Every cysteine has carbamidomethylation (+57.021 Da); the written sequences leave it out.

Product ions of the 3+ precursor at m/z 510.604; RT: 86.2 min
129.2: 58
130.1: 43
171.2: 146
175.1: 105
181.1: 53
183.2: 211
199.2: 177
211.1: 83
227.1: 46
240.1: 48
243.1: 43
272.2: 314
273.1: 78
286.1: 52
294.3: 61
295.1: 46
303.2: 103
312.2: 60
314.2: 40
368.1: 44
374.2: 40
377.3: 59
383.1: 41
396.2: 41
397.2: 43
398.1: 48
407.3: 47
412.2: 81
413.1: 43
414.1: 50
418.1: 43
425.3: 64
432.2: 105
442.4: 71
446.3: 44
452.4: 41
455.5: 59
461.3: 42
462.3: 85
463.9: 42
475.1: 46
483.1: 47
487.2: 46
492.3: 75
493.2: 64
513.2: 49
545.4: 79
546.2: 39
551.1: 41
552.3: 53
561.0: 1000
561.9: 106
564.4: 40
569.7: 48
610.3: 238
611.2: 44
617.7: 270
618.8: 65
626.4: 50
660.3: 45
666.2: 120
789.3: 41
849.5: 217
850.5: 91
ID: TPLPIENVRAS[Phospho]PR
Certainty: 99%
Molecular formula: C63H109N20O22P
Explained intensity: 44%
Cleavages seen: 4 of 12
Source protein: Bud site selection protein 6 (BUD6, P41697)
Residues: 332-344
Measured neutral mass: 1528.790 Da
Residues the ladder does not order: T1-P2, P4-S11
Ion assignments: a2+ or y3-H3PO4++ 171.2, y1+ 175.1, b2-H2O+ 181.1, b2+ 199.2, y2+ 272.2, b3+ 312.2, y4-H3PO4+ 412.2, y10-H3PO4++ or y9++ 561.0, y10++ 610.3, y11-H3PO4++ 617.7, y5+ or y12-H3PO4++ 666.2

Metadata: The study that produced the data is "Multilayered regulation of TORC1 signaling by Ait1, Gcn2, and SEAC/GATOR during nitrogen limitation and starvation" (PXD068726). Sample source (organism): Saccharomyces cerevisiae. The study examines how the TORC1 regulators Ait1, Gcn2 and SEAC/GATOR tune TORC1 signalling in budding yeast as cells shift from glutamine to proline medium and then to complete nitrogen starvation. Phosphoproteomics, with total protein measured from the enrichment flow-through, is compared across mutant strains and nitrogen conditions. Proteins reduced/alkylated (TCEP, iodoacetamide), digested with LysC then trypsin, C18 desalted, phosphopeptides enriched with Ti(IV)-IMAC (flow-through kept for total protein); label-free LC-MS/MS on Orbitrap Fusion Lumos. Digestion: trypsin. Instrument | Orbitrap Fusion Lumos. MS2 resolution: low (0.5 m/z tolerance).